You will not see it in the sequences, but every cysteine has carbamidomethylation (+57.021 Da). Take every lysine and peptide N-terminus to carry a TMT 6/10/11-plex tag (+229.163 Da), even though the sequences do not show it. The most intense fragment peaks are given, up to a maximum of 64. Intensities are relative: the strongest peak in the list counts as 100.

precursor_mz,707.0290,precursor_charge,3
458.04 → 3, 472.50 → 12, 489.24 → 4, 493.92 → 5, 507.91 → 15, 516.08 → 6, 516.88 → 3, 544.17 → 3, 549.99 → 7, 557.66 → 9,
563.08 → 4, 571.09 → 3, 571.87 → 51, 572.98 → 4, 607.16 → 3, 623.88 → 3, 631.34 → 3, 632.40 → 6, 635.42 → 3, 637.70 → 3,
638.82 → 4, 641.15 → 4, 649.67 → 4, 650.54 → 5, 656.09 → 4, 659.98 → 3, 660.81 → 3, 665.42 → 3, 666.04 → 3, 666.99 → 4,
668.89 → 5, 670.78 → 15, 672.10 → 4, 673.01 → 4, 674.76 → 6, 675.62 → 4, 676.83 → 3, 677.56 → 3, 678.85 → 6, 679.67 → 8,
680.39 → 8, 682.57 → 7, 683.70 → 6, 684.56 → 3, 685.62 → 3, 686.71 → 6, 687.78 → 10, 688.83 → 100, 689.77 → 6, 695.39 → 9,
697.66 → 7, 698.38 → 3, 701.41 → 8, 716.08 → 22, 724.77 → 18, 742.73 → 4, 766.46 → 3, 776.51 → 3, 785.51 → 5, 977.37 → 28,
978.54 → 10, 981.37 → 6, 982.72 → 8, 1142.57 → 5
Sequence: KGGNQAQPNSESCQR
Chance of being right: 99%
Chemical formula: C79[13C]8H145N27[15N]2O30S
Monoisotopic mass: 2118.0642 Da
Matched intensity: 24%
From protein: MAP-homologous protein 1 (MHP1, P43638)
Location: 1159-1173
Measured neutral mass: 2118.065 Da
Assigned peaks: b5^2 472.50, y8^2 489.24, b6^2 507.91, b7^2 571.87, y8 977.37, y8 isotope 978.54, b7 1142.57

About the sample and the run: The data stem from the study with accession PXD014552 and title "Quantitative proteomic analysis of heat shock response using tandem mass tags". Organism of origin: Saccharomyces cerevisiae. Yeast proteome changes during the heat shock response were quantified with TMT 2-plex labelling to assess the precision of peptide-level quantitation using multinotch MS3. Each labelled mix combines two conditions, was fractionated by basic-pH reversed-phase chromatography, and was analysed as a series of fractions; three such experiments were run. Recorded for this sample: run type: fraction series; method: TMT 2-plex, multinotch SPS-MS3, Orbitrap Fusion; fraction: super-fraction 2. Expect fragment mass errors of up to 0.5 m/z.